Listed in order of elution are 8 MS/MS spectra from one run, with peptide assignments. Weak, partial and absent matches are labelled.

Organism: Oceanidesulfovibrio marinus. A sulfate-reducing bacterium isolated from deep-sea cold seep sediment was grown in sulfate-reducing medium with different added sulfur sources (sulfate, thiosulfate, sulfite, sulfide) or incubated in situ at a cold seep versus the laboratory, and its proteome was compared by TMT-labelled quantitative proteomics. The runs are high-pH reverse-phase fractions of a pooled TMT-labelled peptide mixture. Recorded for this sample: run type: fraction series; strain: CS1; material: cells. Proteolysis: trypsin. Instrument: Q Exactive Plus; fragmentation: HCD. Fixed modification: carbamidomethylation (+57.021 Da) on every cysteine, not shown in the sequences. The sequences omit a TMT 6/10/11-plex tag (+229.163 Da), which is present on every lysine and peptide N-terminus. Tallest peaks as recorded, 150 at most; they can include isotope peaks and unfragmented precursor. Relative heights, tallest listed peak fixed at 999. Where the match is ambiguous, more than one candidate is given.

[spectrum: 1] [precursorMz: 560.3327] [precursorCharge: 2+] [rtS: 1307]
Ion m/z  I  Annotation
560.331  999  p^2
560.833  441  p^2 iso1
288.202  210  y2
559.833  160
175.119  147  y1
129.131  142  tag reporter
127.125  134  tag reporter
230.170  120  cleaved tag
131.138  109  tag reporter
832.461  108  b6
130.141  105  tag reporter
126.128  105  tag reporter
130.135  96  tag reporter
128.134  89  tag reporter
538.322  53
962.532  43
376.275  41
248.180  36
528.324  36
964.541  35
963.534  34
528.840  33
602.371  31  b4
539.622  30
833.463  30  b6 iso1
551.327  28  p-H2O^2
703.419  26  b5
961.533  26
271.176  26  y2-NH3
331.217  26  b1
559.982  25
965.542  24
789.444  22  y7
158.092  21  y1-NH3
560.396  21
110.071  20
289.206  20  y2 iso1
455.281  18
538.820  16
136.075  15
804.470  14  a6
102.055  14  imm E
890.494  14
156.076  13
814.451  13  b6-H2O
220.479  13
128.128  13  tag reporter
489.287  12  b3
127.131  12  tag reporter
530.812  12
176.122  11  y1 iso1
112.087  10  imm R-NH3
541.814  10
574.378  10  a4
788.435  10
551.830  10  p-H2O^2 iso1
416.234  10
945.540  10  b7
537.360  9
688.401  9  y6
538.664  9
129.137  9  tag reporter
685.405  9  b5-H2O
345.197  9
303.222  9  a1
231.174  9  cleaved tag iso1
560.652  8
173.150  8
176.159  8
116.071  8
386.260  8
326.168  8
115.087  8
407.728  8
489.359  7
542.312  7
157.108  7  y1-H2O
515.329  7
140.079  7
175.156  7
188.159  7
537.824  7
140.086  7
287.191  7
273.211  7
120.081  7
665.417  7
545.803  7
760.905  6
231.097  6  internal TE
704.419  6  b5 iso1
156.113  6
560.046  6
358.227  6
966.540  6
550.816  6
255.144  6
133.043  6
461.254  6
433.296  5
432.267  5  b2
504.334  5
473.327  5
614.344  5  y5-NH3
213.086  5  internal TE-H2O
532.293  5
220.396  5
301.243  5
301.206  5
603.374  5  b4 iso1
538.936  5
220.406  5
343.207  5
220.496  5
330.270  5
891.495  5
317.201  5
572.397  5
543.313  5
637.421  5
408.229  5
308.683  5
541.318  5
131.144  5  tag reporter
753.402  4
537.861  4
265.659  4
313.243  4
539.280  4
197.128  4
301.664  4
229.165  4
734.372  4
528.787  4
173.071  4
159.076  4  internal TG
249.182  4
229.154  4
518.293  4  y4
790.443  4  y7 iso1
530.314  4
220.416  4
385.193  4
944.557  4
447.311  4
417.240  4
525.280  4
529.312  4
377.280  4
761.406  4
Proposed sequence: TTGITEIR
Estimated confidence: almost certain, 99%
PTMs: only the fixed ones; Monoisotopic mass: 1118.6498 Da; Explained intensity: 74%; Backbone bonds with an ion: 7 of 7

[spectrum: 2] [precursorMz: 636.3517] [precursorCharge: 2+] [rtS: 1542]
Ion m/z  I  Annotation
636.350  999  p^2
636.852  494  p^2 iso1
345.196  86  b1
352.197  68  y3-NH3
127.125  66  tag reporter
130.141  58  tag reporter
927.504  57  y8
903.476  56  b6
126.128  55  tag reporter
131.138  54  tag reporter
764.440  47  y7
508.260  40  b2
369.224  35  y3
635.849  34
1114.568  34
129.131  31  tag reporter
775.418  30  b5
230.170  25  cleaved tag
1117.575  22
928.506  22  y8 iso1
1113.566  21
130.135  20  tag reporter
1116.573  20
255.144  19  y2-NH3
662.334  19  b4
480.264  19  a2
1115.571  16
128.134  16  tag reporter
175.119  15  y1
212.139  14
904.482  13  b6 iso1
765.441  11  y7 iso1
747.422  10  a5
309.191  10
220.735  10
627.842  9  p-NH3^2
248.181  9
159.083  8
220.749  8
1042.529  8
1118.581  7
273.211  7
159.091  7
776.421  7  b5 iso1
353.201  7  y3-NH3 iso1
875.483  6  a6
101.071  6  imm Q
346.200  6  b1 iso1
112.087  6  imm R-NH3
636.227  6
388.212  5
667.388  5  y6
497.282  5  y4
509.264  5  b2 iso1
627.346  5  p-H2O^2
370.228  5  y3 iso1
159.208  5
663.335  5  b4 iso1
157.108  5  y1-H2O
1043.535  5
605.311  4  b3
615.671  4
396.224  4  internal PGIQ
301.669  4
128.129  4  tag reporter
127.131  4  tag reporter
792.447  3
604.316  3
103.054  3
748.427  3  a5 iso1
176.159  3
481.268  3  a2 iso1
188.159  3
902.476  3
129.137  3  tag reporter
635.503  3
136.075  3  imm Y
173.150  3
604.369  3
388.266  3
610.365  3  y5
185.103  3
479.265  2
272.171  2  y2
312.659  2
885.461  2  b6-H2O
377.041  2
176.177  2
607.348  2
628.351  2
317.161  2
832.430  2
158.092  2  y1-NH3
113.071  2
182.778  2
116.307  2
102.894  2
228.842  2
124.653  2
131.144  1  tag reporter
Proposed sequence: DYPGIQPPR
Estimated confidence: almost certain, 99%
PTMs: only the fixed ones; Monoisotopic mass: 1270.6873 Da; Explained intensity: 88%; Backbone bonds with an ion: 8 of 8

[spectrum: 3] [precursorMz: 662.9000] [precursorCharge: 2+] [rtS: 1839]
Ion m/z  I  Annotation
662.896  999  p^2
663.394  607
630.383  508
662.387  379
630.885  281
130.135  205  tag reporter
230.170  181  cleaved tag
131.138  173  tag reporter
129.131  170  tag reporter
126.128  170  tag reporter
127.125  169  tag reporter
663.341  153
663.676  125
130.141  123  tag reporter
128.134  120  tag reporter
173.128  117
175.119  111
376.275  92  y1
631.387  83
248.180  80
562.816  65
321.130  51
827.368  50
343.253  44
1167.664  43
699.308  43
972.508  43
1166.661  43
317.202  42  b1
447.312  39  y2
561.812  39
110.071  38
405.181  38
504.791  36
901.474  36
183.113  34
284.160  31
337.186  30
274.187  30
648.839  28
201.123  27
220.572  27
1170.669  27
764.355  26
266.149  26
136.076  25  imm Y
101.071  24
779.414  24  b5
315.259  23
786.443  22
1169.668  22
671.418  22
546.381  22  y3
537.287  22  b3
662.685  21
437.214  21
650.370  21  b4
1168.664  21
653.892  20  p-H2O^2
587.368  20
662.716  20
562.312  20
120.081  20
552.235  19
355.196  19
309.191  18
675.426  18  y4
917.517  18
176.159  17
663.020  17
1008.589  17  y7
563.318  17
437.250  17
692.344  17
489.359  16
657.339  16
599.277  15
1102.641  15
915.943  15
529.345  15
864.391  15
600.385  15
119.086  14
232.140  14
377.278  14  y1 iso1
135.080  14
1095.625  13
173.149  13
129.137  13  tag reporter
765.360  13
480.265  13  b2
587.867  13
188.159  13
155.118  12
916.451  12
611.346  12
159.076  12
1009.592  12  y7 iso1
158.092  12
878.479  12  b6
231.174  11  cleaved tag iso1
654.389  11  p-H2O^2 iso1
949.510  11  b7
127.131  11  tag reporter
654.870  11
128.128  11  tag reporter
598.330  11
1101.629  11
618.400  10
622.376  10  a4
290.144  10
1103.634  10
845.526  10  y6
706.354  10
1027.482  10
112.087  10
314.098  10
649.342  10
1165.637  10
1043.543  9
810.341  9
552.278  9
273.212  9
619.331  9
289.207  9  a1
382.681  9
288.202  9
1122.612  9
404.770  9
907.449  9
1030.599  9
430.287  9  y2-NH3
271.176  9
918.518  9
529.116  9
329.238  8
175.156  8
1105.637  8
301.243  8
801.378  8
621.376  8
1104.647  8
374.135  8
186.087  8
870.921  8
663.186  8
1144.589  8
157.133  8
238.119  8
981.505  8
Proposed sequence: SYGIEVAK
Estimated confidence: almost certain, 99%
PTMs: only the fixed ones; Monoisotopic mass: 1323.7804 Da; Explained intensity: 39%; Backbone bonds with an ion: 7 of 7; Protein match: DNA mismatch repair protein MutS (mutS, A0A6P1ZJL9)

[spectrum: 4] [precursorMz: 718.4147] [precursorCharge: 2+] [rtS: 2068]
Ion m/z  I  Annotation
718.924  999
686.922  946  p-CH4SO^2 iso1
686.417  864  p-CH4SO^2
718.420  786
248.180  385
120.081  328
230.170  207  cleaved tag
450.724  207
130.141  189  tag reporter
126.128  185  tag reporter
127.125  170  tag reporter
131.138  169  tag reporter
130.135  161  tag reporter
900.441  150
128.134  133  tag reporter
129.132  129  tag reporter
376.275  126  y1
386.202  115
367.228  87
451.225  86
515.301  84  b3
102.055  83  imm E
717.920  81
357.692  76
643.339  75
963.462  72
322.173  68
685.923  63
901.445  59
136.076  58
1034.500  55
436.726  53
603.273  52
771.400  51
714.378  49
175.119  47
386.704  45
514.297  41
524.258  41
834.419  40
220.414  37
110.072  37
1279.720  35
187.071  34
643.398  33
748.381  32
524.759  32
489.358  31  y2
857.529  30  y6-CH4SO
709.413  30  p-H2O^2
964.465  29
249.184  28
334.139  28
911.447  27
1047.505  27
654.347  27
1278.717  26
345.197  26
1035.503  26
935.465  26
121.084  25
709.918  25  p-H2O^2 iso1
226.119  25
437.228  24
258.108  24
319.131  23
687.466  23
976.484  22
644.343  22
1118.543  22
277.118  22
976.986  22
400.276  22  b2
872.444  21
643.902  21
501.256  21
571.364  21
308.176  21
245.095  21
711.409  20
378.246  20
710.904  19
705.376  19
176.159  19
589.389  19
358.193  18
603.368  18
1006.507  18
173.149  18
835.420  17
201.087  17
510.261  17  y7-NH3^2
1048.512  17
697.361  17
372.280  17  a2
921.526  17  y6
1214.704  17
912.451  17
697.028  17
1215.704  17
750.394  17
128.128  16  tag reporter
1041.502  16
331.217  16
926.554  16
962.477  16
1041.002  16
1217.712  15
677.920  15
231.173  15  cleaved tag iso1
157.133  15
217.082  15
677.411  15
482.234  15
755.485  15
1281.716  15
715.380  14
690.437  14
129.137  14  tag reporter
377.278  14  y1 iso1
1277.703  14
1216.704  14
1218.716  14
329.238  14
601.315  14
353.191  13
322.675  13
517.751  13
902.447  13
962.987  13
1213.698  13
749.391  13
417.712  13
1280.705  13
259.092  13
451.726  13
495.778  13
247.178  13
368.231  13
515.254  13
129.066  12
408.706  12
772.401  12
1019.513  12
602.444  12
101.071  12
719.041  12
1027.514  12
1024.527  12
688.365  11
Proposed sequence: GIDGM[+15.9949]EVLK
Estimated confidence: highly likely, 90%
PTMs: oxidation on M5; Monoisotopic mass: 1434.8158 Da; Explained intensity: 38%; Backbone bonds with an ion: 4 of 8

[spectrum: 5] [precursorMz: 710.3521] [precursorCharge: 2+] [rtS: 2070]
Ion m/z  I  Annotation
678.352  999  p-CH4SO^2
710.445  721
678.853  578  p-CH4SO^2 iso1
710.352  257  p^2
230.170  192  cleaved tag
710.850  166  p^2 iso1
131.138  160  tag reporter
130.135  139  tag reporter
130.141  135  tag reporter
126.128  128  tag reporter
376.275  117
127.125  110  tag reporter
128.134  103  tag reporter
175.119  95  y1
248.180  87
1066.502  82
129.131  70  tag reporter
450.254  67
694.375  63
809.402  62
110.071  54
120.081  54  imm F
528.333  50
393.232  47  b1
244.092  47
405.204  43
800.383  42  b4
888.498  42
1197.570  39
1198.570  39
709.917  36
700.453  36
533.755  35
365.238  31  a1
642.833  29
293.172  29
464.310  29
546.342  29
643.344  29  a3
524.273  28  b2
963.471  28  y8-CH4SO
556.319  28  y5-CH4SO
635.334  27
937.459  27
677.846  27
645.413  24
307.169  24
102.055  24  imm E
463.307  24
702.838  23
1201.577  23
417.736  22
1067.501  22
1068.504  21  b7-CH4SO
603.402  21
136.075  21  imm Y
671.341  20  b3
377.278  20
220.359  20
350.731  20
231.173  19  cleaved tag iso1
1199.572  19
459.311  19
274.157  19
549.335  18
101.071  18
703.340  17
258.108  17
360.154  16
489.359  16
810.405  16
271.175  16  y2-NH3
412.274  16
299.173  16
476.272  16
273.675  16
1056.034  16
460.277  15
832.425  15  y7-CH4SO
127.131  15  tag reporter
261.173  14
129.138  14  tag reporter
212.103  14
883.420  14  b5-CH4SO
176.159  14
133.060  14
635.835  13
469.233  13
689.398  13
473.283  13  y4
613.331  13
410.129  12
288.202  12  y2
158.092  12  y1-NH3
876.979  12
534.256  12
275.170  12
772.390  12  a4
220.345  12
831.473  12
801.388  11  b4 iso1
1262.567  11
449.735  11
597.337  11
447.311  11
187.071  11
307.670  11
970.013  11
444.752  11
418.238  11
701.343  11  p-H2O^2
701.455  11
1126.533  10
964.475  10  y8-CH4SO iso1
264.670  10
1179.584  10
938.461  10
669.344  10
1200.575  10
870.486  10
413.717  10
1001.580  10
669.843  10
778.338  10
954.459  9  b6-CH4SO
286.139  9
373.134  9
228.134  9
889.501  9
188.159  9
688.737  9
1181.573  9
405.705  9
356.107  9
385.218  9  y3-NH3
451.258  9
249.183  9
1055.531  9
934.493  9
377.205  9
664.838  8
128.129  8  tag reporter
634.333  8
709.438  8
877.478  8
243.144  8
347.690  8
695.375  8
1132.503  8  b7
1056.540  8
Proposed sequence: YMFEM[+15.9949]ANIR
Estimated confidence: highly likely, 90%
PTMs: oxidation on M5; Monoisotopic mass: 1418.6889 Da; Explained intensity: 56%; Backbone bonds with an ion: 7 of 8; Protein match: Disulfide reductase (DQK91_21720, A0A6P1ZBR9)

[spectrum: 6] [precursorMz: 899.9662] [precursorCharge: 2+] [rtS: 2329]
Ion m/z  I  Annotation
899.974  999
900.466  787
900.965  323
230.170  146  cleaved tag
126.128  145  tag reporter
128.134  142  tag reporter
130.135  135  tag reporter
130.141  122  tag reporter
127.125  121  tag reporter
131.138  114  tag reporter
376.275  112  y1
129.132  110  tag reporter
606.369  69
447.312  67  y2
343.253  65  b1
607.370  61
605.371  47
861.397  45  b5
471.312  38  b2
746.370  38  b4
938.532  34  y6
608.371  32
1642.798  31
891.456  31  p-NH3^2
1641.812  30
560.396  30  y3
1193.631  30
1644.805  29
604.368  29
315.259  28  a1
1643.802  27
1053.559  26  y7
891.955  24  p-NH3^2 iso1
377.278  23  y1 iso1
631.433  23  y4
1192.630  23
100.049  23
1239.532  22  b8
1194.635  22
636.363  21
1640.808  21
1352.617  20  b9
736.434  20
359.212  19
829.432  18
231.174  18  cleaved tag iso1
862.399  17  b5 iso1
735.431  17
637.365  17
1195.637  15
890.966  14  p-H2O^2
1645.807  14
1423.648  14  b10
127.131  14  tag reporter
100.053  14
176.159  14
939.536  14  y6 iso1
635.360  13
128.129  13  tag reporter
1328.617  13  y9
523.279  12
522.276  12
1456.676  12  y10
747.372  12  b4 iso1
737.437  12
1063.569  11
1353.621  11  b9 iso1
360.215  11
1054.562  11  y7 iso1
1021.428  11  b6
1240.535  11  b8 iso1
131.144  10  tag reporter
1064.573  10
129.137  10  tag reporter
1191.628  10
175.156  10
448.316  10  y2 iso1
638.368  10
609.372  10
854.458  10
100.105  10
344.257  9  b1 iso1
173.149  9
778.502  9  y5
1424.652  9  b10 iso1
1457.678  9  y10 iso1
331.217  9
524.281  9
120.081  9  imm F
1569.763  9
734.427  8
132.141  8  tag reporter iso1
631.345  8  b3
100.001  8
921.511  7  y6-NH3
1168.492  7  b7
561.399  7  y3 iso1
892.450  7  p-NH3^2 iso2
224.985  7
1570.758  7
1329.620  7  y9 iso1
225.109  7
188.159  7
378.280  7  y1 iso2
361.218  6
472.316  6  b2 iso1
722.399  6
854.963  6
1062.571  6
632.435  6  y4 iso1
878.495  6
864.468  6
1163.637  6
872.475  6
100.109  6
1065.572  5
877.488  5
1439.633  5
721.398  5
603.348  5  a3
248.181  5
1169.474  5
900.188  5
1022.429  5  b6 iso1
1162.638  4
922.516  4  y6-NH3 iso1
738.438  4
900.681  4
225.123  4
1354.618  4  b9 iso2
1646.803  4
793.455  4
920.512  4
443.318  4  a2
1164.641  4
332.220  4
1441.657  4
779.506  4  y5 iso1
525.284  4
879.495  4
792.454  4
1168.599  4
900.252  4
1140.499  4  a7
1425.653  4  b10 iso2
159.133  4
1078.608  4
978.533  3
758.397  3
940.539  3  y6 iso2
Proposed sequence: LQCDDCFALAK
Estimated confidence: almost certain, 99%
PTMs: only the fixed ones; Monoisotopic mass: 1797.9159 Da; Explained intensity: 39%; Backbone bonds with an ion: 10 of 10

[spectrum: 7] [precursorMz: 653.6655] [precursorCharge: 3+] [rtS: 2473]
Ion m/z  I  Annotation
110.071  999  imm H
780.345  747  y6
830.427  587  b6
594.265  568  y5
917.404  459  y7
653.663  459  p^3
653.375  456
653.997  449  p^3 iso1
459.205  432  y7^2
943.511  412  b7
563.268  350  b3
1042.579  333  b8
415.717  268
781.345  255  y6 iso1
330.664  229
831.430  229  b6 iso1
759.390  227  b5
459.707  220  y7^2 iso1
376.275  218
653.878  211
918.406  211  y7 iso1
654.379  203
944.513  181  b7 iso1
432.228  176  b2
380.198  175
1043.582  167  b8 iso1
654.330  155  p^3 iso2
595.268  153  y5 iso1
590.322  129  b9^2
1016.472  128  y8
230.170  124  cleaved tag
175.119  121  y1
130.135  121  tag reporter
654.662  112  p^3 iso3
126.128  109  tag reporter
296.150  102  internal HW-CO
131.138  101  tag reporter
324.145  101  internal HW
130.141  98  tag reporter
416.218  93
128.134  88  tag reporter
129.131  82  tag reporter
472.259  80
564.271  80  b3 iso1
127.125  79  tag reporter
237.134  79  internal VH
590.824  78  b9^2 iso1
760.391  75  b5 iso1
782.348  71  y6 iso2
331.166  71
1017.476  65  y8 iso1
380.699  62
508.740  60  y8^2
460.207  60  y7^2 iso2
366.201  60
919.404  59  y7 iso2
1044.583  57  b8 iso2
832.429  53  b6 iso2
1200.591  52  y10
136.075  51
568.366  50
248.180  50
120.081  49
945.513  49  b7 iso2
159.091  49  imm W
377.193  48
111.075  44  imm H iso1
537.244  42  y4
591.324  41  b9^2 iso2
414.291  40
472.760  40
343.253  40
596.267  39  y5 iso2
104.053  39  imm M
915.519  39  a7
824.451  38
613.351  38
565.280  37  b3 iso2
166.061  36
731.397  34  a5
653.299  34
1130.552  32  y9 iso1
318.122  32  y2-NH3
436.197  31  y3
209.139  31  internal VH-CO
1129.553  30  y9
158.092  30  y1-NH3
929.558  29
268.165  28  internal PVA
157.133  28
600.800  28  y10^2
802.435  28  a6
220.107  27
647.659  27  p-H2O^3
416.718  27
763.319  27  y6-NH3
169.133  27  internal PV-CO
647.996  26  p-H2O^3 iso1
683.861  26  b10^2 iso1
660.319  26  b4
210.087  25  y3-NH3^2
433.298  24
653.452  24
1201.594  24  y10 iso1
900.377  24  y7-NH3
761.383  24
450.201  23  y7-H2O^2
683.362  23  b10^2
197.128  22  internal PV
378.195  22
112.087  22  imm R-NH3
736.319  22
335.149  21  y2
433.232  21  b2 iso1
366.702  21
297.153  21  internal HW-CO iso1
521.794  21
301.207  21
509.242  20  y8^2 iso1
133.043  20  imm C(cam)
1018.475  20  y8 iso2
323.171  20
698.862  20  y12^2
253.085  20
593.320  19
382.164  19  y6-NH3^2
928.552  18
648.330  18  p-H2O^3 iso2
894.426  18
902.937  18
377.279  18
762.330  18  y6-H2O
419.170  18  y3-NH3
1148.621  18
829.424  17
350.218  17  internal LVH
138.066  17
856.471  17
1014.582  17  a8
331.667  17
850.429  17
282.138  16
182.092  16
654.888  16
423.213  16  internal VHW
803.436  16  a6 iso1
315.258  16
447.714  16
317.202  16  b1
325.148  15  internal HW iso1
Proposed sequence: SDMPVALVHWGTTCR
Estimated confidence: almost certain, 99%
PTMs: only the fixed ones; Monoisotopic mass: 1957.9705 Da; Explained intensity: 78%; Backbone bonds with an ion: 14 of 14; Protein match: uroporphyrinogen-III C-methyltransferase (cobA, A0ABX6NLR4)

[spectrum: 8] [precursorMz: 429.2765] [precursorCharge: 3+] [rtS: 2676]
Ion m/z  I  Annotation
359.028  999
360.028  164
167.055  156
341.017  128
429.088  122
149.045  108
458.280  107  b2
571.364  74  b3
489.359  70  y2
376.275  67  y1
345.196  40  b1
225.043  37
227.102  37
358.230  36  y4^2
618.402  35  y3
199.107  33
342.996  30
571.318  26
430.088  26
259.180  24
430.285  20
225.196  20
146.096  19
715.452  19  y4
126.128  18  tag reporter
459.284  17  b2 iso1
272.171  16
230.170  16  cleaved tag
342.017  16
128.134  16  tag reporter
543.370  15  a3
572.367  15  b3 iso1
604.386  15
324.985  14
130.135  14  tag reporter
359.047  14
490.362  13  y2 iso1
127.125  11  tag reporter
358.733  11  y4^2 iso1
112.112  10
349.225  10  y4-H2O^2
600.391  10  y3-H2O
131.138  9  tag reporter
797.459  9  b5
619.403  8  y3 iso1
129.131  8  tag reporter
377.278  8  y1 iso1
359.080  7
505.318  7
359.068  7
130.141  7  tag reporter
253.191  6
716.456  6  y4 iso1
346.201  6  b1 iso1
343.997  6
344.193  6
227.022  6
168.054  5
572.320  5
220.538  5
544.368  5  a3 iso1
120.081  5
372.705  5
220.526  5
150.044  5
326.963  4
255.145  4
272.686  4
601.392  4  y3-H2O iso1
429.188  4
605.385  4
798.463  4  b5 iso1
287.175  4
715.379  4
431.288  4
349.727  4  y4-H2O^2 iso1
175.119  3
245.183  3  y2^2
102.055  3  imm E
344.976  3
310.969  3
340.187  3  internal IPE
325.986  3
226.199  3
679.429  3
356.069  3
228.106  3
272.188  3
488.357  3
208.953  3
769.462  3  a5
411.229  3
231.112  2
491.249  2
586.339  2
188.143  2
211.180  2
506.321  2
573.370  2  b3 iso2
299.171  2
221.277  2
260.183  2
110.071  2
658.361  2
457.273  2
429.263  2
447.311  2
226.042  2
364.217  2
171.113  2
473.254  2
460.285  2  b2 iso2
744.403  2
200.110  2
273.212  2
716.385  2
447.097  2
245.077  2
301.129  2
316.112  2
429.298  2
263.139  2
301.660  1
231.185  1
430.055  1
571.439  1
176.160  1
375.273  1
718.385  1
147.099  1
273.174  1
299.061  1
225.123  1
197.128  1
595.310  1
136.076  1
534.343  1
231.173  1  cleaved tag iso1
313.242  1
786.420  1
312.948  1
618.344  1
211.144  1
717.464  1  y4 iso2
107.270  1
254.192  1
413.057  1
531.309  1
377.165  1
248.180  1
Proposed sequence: DLIPELK
Estimated confidence: about even, 60%
Other possibilities: DLLPEIK - about even, 40%